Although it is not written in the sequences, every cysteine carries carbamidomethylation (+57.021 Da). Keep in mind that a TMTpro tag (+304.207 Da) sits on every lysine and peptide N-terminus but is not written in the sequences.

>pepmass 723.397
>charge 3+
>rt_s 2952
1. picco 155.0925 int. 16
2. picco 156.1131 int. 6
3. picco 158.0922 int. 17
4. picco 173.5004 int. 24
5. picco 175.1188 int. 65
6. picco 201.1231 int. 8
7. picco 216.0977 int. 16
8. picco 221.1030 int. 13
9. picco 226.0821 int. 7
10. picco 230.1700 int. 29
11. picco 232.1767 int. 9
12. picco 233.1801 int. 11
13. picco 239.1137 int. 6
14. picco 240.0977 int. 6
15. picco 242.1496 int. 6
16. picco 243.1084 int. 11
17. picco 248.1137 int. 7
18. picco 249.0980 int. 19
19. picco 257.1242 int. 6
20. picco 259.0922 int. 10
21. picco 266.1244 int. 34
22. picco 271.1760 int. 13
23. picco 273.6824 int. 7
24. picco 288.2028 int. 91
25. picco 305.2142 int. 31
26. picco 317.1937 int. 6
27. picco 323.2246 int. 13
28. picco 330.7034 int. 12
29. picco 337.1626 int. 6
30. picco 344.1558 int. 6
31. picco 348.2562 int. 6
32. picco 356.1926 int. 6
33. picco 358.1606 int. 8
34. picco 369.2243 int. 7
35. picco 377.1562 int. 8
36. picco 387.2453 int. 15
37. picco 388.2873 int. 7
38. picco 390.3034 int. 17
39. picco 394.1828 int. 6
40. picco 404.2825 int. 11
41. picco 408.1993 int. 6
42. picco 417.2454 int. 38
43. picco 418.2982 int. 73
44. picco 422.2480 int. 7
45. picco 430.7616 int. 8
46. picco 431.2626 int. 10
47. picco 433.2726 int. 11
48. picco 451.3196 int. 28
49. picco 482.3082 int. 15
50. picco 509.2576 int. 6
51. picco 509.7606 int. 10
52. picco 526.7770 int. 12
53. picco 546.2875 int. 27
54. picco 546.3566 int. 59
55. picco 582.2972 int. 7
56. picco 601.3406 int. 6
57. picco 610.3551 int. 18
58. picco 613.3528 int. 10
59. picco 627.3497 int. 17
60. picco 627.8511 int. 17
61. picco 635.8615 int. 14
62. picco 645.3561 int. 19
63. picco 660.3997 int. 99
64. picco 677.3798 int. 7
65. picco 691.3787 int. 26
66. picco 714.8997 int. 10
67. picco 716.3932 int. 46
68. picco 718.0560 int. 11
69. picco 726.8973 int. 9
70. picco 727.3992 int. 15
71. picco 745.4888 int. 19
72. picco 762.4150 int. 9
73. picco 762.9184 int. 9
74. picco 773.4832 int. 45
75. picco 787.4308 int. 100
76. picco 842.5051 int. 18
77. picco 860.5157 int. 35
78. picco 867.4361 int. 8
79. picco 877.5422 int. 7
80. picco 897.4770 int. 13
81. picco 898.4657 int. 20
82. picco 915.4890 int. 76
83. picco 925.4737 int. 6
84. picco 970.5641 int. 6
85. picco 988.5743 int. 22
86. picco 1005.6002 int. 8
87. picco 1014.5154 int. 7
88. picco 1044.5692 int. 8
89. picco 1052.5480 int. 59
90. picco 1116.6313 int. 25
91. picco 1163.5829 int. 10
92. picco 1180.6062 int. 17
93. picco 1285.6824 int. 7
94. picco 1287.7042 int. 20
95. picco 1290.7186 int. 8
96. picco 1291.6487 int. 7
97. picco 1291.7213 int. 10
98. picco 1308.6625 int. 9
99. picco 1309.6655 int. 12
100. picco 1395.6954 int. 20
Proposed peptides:
1. LQNLSQQHQAAVEELR, 99%
Elemental formula: C86[13C]7H155N27[15N]2O30 | Monoisotopic mass: 2167.1670 Da
Peak identities: y(1)-NH3 = 158.0922; y(1) = 175.1188; internal LS = 201.1231; internal SQ = 216.0977; internal AAV = 242.1496; internal QN = 243.1084; internal QQ = 257.1242; internal EE = 259.0922; internal QH = 266.1244; y(2)-NH3 = 271.1760; y(2) = 288.2028; cleaved tag = 305.2142; internal HQA = 337.1626; internal SQQ = 344.1558; internal QNL = 356.1926; internal VEE = 358.1606; a(1) = 390.3034; internal QQH = 394.1828; internal HQAA = 408.1993; y(3) = 417.2454; b(1) = 418.2982; y(9)++ = 526.7770; y(4) = 546.2875; b(2) = 546.3566; y(10)-NH3++ = 582.2972; b(8)++ = 627.3497; b(8)++ 13C = 627.8511; y(5) = 645.3561; b(3) = 660.3997; b(9)++ = 691.3787; y(6) = 716.3932; b(10)++ = 726.8973; b(10)++ 13C = 727.3992; a(4) = 745.4888; b(11)++ = 762.4150; b(11)++ 13C = 762.9184; b(4) = 773.4832; y(7) = 787.4308; b(5)-H2O = 842.5051; b(5) = 860.5157; y(15)-NH3++ = 867.4361; y(8)-H2O = 897.4770; y(8)-NH3 = 898.4657; y(8) = 915.4890; b(6)-H2O = 970.5641; b(6) = 988.5743; y(9) = 1052.5480; b(7) = 1116.6313; y(10)-NH3 = 1163.5829; y(10) = 1180.6062; y(11)-NH3 = 1291.6487; y(11) = 1308.6625; y(11) 13C = 1309.6655; y(12) = 1395.6954

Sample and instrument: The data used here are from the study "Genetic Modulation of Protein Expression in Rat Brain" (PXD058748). The sample under study is from Rattus norvegicus. Sample details: material: whole brain. Proteolytic enzyme: trypsin. Instrument: Orbitrap Fusion, HCD.